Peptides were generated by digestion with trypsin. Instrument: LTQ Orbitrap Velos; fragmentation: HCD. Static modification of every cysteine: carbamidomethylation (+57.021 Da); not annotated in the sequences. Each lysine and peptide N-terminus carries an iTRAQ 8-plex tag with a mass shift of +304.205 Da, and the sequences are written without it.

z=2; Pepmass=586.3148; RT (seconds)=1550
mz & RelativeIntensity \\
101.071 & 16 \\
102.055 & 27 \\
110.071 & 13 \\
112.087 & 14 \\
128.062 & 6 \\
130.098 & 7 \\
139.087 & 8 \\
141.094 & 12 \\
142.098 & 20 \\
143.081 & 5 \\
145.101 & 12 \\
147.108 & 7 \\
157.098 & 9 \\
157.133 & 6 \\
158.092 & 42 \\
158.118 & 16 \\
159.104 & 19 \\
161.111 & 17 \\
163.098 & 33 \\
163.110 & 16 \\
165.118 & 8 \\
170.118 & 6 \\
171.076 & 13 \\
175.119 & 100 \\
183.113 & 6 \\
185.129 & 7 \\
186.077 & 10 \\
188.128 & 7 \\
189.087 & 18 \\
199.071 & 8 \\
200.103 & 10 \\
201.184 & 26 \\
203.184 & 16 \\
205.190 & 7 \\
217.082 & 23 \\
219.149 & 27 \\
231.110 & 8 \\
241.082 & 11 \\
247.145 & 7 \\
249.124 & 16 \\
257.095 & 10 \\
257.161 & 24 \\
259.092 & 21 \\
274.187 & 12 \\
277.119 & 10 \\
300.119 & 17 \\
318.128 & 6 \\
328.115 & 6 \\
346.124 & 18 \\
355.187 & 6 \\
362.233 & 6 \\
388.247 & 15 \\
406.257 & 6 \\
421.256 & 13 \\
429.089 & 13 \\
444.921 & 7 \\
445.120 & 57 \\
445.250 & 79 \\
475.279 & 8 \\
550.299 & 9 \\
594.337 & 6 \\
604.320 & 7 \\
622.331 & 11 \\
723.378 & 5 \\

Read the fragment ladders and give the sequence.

The neutral mass calculated from the precursor m/z 586.3148 and charge 2+ is 1170.615 Da.

y ladder from the C-terminus, baseline water + proton = 19.018:
y1 175.119: +156.101 = R
y2 274.187: +99.068 = V
y3 421.256: +147.069 = F
y4 550.299: +129.043 = E
From: last y ion; to: whole peptide (MH+); difference: 621.32 = a gap, perhaps M + W, after taking off the terminal +304.21

From the N-terminus, the b series, with one proton (1.007) as its origin:
b1 406.257: +405.250 = T with the terminal +304.21
b3 622.331: +216.074 = a gap, perhaps D + T, or E + S

Putting the steps together: T[216.074 Da]EFVR. This is not a full sequence.

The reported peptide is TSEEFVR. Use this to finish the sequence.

216.074: SE, 216.075 by calculation
Total: 1170.619 Da calculated, 1170.615 Da from the precursor.

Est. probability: 99%
Fragment matches:
ion	m/z
imm E	102.055
imm R-NH3	112.087
y1-NH3	158.092
y1	175.119
y2-NH3	257.161
y2	274.187
SEE-H2O internal	328.115
SEE internal	346.124
b1	406.257
y3	421.256
b2-H2O	475.279
y4	550.299
a3	594.337
b3-H2O	604.320
b3	622.331